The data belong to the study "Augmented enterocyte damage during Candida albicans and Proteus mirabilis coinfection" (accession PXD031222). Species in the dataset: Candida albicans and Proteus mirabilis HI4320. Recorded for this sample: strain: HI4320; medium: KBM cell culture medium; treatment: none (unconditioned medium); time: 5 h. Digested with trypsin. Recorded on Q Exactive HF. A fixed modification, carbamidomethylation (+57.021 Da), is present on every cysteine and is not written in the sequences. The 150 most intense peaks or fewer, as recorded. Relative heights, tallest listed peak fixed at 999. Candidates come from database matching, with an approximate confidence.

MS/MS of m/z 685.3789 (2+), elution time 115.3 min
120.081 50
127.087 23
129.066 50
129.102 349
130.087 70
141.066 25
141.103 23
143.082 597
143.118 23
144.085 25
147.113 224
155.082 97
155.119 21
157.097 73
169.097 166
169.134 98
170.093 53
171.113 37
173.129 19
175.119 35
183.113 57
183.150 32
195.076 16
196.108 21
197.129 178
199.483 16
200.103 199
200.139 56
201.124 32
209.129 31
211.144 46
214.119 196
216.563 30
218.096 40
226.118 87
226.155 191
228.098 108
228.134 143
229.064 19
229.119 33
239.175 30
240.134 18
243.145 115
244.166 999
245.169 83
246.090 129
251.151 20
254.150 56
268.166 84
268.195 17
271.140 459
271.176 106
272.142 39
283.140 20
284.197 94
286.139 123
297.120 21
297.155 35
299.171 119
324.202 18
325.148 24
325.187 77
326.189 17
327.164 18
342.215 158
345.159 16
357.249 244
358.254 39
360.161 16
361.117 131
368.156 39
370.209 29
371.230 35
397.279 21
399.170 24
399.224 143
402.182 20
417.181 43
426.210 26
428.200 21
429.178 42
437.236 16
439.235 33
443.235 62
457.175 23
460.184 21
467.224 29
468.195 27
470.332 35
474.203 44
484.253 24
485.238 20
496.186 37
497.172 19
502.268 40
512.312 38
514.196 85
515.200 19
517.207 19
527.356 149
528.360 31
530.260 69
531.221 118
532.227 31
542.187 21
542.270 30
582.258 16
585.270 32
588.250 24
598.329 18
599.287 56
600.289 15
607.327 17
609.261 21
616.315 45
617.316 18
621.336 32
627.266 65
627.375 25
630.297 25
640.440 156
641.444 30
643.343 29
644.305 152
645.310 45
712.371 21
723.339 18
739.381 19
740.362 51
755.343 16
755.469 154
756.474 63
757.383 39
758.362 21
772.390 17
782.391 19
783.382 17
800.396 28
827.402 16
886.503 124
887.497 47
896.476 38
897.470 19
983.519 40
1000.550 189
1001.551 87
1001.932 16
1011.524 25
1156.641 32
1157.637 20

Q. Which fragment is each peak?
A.
* 147.11 = y1
* 244.17 = y2
* 357.25 = y3
* 470.33 = y4
* 527.36 = y5
* 640.44 = y6
* 755.47 = y7
* 886.50 = y8
* 1000.55 = y9
* 1156.64 = y11
* 143.08 = b2
* 214.12 = b3
* 271.14 = b4
* 370.21 = b5
* 484.25 = b6
* 129.10 = y1-H2O
* 130.09 = y1-NH3
* 226.16 = y2-H2O
* 983.52 = y9-NH3
* 196.11 = b3-H2O
* 467.22 = b6-NH3
* 243.15 = a4
* 342.22 = a5
* 129.07 = int(AG)
* 143.12 = int(LG-CO)
* 157.10 = int(GV)
* 171.11 = int(LG)
* 183.15 = int(LP-CO)
* 200.10 = int(AAG)
* 201.12 = int(DL-CO)
* 211.14 = int(LP)
* 218.10 = int(NM-CO)
* 228.13 = int(AGV)
* 229.12 = int(DL)
* 246.09 = int(NM)
* 284.20 = int(LGL)
* 286.14 = int(DLG)
* 299.17 = int(AAGV)
* 345.16 = int(VNM)
* 360.16 = int(MDL)
* 361.12 = int(NMD)
* 397.28 = int(LGLL)
* 399.22 = int(DLGL)
* 402.18 = int(GVNM)
* 417.18 = int(MDLG)
* 460.18 = int(VNMD)
* 474.20 = int(NMDL)
* 144.09 = b2 M+1
* 245.17 = y2 M+1
* 272.14 = b4 M+1
* 358.25 = y3 M+1
* 528.36 = y5 M+1
* 641.44 = y6 M+1
* 756.47 = y7 M+1
* 1001.55 = y9 M+1
* 1157.64 = y11 M+1

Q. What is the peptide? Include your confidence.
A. AAAGVNMDLGLLPK [very strong, 99%]

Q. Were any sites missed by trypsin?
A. The peptide contains none.

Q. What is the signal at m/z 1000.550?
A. m/z 1000.550 is labelled y9, which refers to the last 9 residues (NMDLGLLPK), charge 1+.

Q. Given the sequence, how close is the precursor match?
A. The theoretical m/z is 685.3790, which gives an error of -0.2 ppm.

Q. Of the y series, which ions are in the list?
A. y1, y2, y3, y4, y5, y6, y7, y8, y9 and y11.